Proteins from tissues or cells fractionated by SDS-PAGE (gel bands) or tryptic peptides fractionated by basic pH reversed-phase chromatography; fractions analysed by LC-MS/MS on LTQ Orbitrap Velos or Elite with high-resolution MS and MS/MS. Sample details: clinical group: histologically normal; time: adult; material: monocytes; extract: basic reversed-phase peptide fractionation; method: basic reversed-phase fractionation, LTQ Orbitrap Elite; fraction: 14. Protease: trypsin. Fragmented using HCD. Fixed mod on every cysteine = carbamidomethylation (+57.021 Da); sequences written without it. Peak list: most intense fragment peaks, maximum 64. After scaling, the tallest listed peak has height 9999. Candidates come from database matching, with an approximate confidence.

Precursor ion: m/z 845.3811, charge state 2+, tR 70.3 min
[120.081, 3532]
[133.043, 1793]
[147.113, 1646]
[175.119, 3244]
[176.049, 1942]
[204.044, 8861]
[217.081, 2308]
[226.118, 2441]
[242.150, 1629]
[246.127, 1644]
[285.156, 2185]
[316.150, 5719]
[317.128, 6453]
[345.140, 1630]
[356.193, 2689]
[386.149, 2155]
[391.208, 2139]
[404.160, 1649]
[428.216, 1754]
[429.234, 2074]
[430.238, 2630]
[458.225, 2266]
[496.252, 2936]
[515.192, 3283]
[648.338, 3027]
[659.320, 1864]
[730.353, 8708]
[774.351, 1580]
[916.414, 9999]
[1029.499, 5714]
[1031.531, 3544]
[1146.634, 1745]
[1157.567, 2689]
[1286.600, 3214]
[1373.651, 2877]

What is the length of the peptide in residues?
14 amino acid residues.

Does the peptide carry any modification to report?
Yes. The peptide carries the following: carbamylation on the N-terminus.

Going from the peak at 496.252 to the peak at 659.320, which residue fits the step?
With a residue mass of 163.063, tyrosine (Y) matches the gap of 163.068.

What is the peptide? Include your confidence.
[Carbamyl]-CLSEQIADAYSSFR
Estimated probability: 0.99

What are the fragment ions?
175.119  y1 +R
496.252  y4 +SSF
659.320  y5 +Y
730.353  y6 +A
916.414  y8 +AD
1029.499  y9 +I
1157.567  y10 +Q
1286.600  y11 +E
204.044  b1 +[Carbamyl]-C
317.128  b2 +L
404.160  b3 +S
774.351  b6 +EQI
391.208  y3-H2O
386.149  b3-H2O
515.192  b4-H2O
176.049  a1
217.081  internal SE
242.150  internal QI
345.140  internal SEQ
428.216  internal QIAD
458.225  internal LSEQ
120.081  imm(F)
133.043  imm(C(cam))

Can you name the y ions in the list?
y1, y4, y5, y6, y8, y9, y10 and y11.

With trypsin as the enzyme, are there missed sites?
Zero missed sites.

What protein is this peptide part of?
Torsin-1A-interacting protein 1 (TOR1AIP1, Q5JTV8), residues 424 to 437.